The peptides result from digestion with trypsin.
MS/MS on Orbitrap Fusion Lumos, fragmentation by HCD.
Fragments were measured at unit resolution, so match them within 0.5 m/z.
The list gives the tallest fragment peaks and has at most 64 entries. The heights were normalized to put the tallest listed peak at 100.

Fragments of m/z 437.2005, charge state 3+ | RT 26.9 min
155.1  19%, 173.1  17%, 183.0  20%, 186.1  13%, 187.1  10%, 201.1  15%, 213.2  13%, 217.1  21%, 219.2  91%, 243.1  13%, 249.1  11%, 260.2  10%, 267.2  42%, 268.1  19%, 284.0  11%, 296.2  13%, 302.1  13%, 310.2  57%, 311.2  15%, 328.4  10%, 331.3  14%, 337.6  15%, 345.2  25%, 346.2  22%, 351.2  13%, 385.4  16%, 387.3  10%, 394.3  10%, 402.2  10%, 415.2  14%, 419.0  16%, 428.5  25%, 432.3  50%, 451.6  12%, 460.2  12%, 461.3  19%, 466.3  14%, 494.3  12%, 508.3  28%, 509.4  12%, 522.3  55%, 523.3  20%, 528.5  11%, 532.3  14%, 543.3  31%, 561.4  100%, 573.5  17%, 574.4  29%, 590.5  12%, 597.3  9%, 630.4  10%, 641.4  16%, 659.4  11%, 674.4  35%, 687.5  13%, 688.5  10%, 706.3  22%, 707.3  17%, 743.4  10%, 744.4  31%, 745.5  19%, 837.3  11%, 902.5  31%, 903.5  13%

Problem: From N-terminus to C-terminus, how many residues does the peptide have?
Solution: Length: 10 residues.

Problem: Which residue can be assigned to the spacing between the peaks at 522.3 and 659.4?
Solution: The gap amounts to 137.1; the matching residue is histidine (H) at residue mass 137.1.

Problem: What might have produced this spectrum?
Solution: YMLDQHPDYK (99%)

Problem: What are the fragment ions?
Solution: 310.2 y2, 522.3 y4, 267.2 a2, 902.5 y7, 508.3 y8^2, 903.5 y7+i, 659.4 y5, 394.3 y6^2

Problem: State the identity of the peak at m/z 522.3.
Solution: The m/z 522.3 peak is y4, meaning the last 4 residues (PDYK), charge 1+.